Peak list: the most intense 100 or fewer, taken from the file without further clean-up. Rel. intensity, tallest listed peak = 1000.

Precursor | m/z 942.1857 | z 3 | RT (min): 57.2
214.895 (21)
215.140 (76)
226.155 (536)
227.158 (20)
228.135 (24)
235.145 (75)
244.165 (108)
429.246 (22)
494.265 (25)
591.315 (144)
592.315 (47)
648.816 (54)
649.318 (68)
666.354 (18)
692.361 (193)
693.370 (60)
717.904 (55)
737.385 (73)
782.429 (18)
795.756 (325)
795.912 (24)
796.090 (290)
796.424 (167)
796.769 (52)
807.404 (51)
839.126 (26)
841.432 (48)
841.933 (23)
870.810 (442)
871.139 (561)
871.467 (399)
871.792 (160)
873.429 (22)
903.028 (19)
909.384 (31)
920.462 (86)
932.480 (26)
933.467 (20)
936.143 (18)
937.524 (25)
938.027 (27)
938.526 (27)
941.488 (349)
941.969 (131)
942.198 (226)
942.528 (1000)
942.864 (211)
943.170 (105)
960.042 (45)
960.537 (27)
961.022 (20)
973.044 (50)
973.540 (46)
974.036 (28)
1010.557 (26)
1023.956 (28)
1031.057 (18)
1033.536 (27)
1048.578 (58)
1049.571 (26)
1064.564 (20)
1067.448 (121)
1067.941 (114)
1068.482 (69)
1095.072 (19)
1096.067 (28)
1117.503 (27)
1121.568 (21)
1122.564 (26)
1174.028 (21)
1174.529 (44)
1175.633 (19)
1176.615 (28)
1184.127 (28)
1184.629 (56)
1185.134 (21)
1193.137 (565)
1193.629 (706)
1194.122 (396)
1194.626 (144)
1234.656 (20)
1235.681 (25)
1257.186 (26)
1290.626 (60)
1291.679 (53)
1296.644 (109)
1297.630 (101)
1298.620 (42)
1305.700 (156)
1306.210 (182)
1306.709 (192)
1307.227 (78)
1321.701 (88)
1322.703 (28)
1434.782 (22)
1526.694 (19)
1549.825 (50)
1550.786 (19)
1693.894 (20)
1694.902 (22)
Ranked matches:
1. TIPKPVEDAPKVDISSVKLDTPPSYK, 0.99
Modified residues: none
Molecular formula: C128H210N30O41
Error: +2.9 ppm
Cleavages seen: 16 of 25
Protein: transketolase (100115215, A0A7M7G1J0)
Position in protein: 290-315
Fragment annotation:
* 215.14 = b2
* 494.27 = y4
* 591.32 = y5
* 592.32 = y5 13C
* 666.35 = PKPVED internal
* 692.36 = y6
* 693.37 = y6 13C
* 717.90 = y13++
* 807.40 = y7
* 870.81 = y24+++
* 871.14 = y24+++ 13C
* 871.47 = y24+++ 13C2
* 920.46 = y8
* 937.52 = y17++
* 938.03 = y17++ 13C
* 938.53 = y17++ 13C2
* 973.04 = y18++
* 973.54 = y18++ 13C
* 974.04 = y18++ 13C2
* 1048.58 = b10
* 1095.07 = y20++
* 1184.13 = y22-H2O++
* 1184.63 = y22-NH3++
* 1185.13 = y22-NH3++ 13C
* 1193.14 = y22++
* 1193.63 = y22++ 13C
* 1194.12 = y22++ 13C2
* 1194.63 = y22++ 13C3
* 1234.66 = y11
* 1257.19 = y23++
* 1305.70 = y24++
* 1306.21 = y24++ 13C
* 1306.71 = y24++ 13C2
* 1321.70 = y12
* 1322.70 = y12 13C
* 1434.78 = y13
* 1549.83 = y14

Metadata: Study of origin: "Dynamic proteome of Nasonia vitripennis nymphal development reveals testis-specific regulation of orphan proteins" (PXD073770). The sample analysed here came from Nasonia vitripennis. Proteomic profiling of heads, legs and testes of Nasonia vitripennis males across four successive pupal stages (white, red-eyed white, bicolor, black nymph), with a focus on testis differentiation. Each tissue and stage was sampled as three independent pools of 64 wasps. Protein cleavage by trypsin. The data come from Q Exactive HF.